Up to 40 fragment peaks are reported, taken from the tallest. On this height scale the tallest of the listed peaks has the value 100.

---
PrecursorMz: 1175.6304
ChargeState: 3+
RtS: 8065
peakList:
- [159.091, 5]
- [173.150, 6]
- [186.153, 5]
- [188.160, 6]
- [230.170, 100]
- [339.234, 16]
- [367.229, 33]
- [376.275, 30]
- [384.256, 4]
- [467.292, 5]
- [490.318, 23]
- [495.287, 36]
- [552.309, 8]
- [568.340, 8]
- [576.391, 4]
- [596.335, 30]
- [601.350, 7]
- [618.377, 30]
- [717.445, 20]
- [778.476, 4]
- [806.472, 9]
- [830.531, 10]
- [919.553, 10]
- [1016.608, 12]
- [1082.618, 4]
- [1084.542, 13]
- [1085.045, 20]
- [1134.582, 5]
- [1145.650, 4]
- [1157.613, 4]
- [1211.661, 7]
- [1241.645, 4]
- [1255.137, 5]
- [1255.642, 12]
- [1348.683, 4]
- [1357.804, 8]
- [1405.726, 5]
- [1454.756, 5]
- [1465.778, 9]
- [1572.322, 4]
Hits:
1) [TMT6plex]-HQTPIIYEGELQREEDVLEWLVQNK[TMT6plex] (0.99)
Mods: a TMT 6/10/11-plex tag on the N-terminus and a TMT 6/10/11-plex tag on K25 | Chemical formula: C153[13C]8H252N38[15N]2O48 | Precursor error: -0.7 ppm | Explained intensity: 87% | Bond coverage: 15 of 24 | Measured neutral mass: 3523.869 Da | Order taken from the database: P4-I5, G9-D16, V17-L18
Fragment annotation:
| m/z | ion |
|---|---|
| 230.170 | tag ion |
| 495.287 | b2+ |
| 367.229 | b1+ |
| 618.377 | y3+ |
| 596.335 | b3+ |
| 376.275 | y1+ |
| 490.318 | y2+ |
| 1085.045 | b16++ isotope |
| 717.445 | y4+ |
| 339.234 | a1+ |
| 1084.542 | b16++ |
| 1016.608 | y6+ |
| 1255.642 | b19++ isotope |
| 830.531 | y5+ |
| 919.553 | b6+ |
| 806.472 | b5+ |
| 568.340 | a3+ |
| 1357.804 | y9+ |
| 601.350 | y3-NH3+ |
| 1211.661 | b8+ |
| 1255.137 | b19++ |
| 467.292 | a2+ |
| 159.091 | W immonium |
| 1145.650 | y7+ |
| 1157.613 | y17++ |
| 778.476 | a5+ |
| 1082.618 | b7+ |

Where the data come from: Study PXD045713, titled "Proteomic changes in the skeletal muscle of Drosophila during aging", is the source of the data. organism=Drosophila melanogaster. Proteins were proteolysed with trypsin. The spectra come from Orbitrap Fusion, and fragmentation was by HCD.